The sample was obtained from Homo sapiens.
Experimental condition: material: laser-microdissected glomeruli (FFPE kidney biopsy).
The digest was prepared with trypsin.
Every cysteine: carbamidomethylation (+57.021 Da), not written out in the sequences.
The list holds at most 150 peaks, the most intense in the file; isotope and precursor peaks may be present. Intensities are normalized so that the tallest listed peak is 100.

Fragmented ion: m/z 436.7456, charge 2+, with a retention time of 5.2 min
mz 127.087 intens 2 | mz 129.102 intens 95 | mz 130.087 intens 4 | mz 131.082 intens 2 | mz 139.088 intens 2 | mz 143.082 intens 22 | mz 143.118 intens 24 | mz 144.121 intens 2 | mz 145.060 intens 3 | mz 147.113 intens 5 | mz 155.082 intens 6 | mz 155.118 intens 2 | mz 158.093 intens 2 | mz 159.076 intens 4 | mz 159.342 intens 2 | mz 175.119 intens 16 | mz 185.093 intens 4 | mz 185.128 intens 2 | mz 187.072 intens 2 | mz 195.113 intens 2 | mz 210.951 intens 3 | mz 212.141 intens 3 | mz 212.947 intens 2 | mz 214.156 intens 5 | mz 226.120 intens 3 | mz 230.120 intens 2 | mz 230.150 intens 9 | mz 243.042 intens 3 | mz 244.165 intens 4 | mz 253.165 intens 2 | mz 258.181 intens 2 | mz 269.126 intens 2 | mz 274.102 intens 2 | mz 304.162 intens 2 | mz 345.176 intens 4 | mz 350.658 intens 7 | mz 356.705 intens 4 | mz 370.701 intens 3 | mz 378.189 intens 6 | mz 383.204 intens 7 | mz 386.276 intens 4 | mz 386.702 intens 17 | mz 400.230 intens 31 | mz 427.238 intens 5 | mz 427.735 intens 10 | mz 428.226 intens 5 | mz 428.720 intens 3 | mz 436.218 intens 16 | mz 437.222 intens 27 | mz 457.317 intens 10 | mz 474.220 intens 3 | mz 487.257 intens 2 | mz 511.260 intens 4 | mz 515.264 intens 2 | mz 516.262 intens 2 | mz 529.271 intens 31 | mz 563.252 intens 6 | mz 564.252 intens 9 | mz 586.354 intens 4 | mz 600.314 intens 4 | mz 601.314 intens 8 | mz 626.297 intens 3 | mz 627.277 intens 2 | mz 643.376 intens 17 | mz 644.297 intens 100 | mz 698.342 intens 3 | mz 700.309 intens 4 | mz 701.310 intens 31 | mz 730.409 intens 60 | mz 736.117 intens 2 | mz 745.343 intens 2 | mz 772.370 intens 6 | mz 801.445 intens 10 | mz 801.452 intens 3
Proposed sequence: AASGEAK[+14.0157]PK (highly likely)
Molecular formula: C37H65N11O13
Monoisotopic mass: 871.4763 Da
Mass error: +0.4 ppm
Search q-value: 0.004
Matched peaks:
129.102  y(1)-H2O
730.409  y(7)
143.082  b(2)
643.376  y(6)
801.445  y(8)
427.735  p-H2O++
457.317  y(4)
147.113  y(1)
356.705  y(7)-H2O++
130.087  y(1)-NH3
244.165  y(2)
386.276  y(3)
586.354  y(5)
269.126  b(4)-H2O
274.102  internal-SGE